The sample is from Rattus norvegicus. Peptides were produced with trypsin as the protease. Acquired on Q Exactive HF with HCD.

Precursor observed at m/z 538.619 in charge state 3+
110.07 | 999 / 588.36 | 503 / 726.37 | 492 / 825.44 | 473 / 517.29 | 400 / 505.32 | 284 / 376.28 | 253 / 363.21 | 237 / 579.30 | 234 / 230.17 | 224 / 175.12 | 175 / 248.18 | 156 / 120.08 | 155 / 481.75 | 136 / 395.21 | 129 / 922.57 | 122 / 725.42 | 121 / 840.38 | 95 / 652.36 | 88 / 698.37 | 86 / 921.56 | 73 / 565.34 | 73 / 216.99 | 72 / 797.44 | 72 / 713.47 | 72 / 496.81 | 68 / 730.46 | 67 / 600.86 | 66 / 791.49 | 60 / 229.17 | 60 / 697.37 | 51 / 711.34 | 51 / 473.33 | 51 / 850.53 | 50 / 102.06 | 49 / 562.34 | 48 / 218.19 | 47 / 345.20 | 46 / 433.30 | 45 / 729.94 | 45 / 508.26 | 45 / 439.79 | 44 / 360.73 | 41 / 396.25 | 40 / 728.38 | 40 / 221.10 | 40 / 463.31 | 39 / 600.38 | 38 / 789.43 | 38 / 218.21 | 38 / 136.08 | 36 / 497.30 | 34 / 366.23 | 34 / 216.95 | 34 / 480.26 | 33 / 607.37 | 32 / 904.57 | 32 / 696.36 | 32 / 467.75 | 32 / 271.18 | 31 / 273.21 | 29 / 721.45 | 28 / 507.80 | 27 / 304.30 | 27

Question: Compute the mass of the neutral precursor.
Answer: It comes to 1612.835 Da, via (m/z − 1.00728) × 3.

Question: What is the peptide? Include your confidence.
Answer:
1. [+229.1629]-DYAFVHM[+15.9949]EK[+229.1629] (0.99)

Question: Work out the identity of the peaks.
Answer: {"102.06": "imm. E", "110.07": "imm. H", "120.08": "imm. F", "136.08": "imm. Y", "230.17": "tag ion", "345.20": "b1", "363.21": "y4-CH4SO++", "376.28": "y1", "395.21": "y4++", "480.26": "a2", "481.75": "b6++", "505.32": "y2", "508.26": "b2", "517.29": "precursor-CH4SO+++", "579.30": "b3", "588.36": "y3-CH4SO", "652.36": "y3", "698.37": "a4", "725.42": "y4-CH4SO", "726.37": "b4", "797.44": "a5", "825.44": "b5"}